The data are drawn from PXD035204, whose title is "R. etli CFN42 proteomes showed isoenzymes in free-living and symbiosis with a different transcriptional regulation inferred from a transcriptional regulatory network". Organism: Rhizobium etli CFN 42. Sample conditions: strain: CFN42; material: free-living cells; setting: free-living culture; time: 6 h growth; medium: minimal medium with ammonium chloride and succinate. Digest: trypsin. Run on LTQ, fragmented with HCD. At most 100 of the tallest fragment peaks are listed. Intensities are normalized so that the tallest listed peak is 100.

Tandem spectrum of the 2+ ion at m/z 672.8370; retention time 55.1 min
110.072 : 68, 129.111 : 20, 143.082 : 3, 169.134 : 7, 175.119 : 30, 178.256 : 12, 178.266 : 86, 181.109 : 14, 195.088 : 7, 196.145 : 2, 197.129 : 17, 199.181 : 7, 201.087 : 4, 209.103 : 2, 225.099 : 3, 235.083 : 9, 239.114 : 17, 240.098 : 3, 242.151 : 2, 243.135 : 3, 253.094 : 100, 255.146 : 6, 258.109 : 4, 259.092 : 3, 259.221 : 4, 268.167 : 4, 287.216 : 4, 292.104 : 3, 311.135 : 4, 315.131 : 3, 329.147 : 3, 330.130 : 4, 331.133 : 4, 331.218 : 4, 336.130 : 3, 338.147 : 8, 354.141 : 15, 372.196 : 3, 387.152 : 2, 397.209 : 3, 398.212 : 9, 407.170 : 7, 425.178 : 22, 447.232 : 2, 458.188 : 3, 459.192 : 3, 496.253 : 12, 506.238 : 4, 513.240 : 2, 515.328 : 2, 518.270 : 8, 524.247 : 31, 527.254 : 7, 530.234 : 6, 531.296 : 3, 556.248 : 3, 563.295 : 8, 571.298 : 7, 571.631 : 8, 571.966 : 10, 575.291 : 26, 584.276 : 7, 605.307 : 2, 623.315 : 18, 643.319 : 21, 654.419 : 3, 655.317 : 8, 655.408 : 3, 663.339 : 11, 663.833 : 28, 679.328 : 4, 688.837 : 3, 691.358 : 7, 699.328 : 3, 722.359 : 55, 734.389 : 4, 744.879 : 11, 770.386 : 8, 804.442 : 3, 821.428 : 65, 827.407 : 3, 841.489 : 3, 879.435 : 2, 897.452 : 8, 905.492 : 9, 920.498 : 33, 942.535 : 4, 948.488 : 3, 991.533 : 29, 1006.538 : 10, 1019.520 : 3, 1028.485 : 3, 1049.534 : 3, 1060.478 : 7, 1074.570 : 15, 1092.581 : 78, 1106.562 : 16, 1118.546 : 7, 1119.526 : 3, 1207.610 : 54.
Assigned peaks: 110.072 = imm H; 175.119 = y1+; 225.099 = a2+; 235.083 = b2-H2O+; 253.094 = b2+; 336.130 = b3-H2O+; 354.141 = b3+; 372.196 = y4-H2O+; 407.170 = b4-H2O+; 425.178 = b4+; 447.232 = y5+; 496.253 = a5+; 506.238 = b5-H2O+; 518.270 = y6+; 524.247 = b5+; 575.291 = y7+; 605.307 = b6-H2O+; 623.315 = b6+; 663.833 = precursor-H2O++; 722.359 = y8+; 770.386 = b7+; 821.428 = y9+; 827.407 = b8+; 920.498 = y10+; 991.533 = y11+; 1074.570 = y12-H2O+; 1092.581 = y12+; 1207.610 = y13+
Putative IDs:
  HDTAVVFGAGGASR [99%]
Modifications: none
Calculated mass: 1343.6582 Da
Share of listed intensity explained: 59%
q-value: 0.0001
Protein match: Shikimate dehydrogenase (NADP(+)) (aroE, Q2KE99)
Residues: 129-142
Species: Rhizobium etli
Precursor neutral mass: 1343.659 Da
Order taken from the database: G10-S13